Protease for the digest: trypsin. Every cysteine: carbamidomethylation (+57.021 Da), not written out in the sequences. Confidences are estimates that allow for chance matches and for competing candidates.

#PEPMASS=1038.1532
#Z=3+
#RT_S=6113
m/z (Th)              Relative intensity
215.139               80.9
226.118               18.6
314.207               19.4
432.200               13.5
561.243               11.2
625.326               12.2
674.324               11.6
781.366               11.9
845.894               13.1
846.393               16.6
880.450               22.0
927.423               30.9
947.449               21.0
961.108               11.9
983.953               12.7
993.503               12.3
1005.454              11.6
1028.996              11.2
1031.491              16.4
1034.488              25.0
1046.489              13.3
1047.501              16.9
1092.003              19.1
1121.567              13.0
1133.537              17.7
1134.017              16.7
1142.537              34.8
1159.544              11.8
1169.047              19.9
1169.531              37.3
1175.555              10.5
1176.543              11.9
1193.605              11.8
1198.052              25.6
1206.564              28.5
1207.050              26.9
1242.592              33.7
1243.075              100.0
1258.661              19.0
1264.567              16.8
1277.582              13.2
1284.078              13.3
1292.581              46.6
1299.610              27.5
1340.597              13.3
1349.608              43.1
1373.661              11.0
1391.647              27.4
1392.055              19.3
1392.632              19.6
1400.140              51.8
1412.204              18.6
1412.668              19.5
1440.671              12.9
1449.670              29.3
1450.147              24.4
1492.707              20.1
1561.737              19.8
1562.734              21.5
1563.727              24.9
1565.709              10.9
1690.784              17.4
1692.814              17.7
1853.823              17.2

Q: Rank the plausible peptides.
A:
#1 TIVTNGDQTDTIYEGMDHQLTFEQSLR (prob. 0.99)

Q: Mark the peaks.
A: b2 at 215.139, y24++ at 1400.140, y22++ at 1292.581, y23++ at 1349.608, y19++ at 1142.537, b12-NH3 at 1242.592, y15++ at 927.423, y25++ at 1449.670, y20++ at 1206.564, y20-NH3++ at 1198.052, y17++ at 1034.488, y13 2nd isotope at 1563.727, y7 at 880.450, y13 isotope at 1562.734, y13 at 1561.737, b3 at 314.207, y18++ at 1092.003, y10 at 1258.661, y19-H2O++ at 1133.537, y14 at 1690.784, y15 at 1853.823, y19-NH3++ at 1134.017, y14++ isotope at 846.393, y22-NH3++ at 1284.078, y23-H2O++ at 1340.597, y14++ at 845.894, y25-H2O++ at 1440.671, y16++ at 983.953, y13++ at 781.366, y11 at 1373.661